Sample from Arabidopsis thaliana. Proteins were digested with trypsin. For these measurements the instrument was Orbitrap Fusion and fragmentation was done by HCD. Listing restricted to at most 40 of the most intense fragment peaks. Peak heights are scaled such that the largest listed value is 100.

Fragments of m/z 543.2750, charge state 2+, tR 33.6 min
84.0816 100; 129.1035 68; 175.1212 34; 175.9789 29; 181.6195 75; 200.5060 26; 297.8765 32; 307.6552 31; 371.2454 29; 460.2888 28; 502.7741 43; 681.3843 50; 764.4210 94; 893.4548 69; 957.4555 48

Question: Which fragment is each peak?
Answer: y(1) at 175.1212, y(3) at 371.2454, y(5) at 681.3843, y(7) at 957.4555, y(7)-CH4SO at 893.4548, imm. K-NH3 at 84.0816

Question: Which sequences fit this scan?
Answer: KEM[Oxidation]YFPVR (prob. 99%)

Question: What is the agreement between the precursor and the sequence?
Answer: The calculated m/z comes out at 543.2761, for an error of -1.9 ppm.